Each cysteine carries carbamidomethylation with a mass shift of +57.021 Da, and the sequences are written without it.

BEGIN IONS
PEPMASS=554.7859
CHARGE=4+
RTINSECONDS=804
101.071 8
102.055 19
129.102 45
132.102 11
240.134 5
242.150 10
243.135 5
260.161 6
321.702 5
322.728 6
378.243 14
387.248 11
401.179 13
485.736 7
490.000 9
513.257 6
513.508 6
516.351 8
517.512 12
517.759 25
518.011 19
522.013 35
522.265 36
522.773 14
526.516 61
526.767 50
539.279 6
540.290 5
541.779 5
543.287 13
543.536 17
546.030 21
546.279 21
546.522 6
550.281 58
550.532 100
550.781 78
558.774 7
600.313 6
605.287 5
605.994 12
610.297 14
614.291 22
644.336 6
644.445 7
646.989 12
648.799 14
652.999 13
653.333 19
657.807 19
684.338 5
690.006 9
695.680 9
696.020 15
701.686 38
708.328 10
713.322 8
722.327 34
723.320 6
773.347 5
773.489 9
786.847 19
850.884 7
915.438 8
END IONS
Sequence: ERDLQGRDEQSEEKKKQL
Assignment confidence: 0.99
Modifications: none; Formula: C90H154N30O35; Error: -2.2 ppm; Share of listed intensity explained: 52%; Backbone bonds with an ion: 11 of 17; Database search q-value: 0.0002; Species: Homo sapiens; Residues the ladder does not order: E1-R2, L4-D8, E9-Q10
Annotation: 101.07 = imm(Q) | 102.06 = a1 | 132.10 = y1 | 242.15 = y2-H2O | 243.14 = y2-NH3 | 260.16 = y2 | 322.73 = y5^2 | 378.24 = y6-H2O^2 | 387.25 = y6^2 | 401.18 = b3 | 485.74 = b8^2 | 516.35 = y4 | 550.28 = prec-H2O^4 | 550.53 = prec-NH3^4 | 550.78 = prec-NH3^4 M+1 | 605.29 = b10-H2O^2 | 605.99 = y15^3 | 610.30 = b15^3 | 614.29 = b10^2 | 644.34 = y16^3 | 644.45 = y5 | 648.80 = b11-H2O^2 | 653.00 = b16^3 | 653.33 = b16^3 M+1 | 657.81 = b11^2 | 695.68 = b17^3 | 696.02 = b17^3 M+1 | 713.32 = b12-H2O^2 | 722.33 = b12^2 | 773.49 = y6 | 786.85 = b13^2

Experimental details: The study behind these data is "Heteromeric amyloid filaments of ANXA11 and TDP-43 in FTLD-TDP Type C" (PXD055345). Species of origin: Homo sapiens. Recorded for this sample: material: prefrontal cortex, sarkosyl-insoluble filament extract; clinical group: FTLD-TDP type C; extract: sarkosyl-insoluble, chymotrypsin digest; fraction: 4. The digesting enzyme was chymotrypsin. Acquisition: HCD on Q Exactive Plus.